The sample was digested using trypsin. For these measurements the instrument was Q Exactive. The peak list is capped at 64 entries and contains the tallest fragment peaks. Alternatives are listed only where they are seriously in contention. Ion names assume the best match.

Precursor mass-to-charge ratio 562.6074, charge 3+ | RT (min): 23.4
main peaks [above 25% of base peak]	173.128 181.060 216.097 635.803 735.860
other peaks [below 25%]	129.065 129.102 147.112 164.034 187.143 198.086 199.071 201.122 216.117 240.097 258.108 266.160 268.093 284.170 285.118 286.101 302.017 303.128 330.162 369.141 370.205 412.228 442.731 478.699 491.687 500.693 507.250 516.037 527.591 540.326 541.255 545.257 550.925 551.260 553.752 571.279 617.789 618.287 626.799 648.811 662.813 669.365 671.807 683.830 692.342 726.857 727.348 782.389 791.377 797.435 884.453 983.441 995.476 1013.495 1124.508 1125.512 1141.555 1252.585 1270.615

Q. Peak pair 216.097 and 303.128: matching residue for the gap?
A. Gap: 87.031 | Match: serine (S) | Residue mass: 87.032

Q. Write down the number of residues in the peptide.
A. Length: 14 residues.

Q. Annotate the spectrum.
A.
- y1, 147.112
- y2, 284.170
- y3, 412.228
- y4, 540.326
- y5, 669.365
- y7, 884.453
- y7 2+, 442.731
- y8, 1013.495
- y8 2+, 507.250
- y9, 1141.555
- y9 2+, 571.279
- y10 2+, 635.803
- y11 2+, 692.342
- y12 2+, 735.860
- b2, 216.097
- b3, 303.128
- b5, 545.257
- y1-H2O, 129.102
- y2-H2O, 266.160
- y8-H2O, 995.476
- y10-H2O, 1252.585
- y10-H2O 2+, 626.799
- y11-NH3 2+, 683.830
- y12-H2O 2+, 726.857
- y12-NH3 2+, 727.348
- y13-NH3 2+, 791.377
- b2-H2O, 198.086
- b2-NH3, 199.071
- b3-H2O, 285.118
- b3-NH3, 286.101
- internal SI-CO, 173.128
- internal SI, 201.122
- internal EQ-H2O, 240.097
- internal EQ, 258.108
- internal SIE, 330.162

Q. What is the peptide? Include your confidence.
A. SQSIEQESQEKQHK
Confidence: 99%

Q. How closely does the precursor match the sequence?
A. The computed m/z is 562.6078; the error is therefore -0.8 ppm.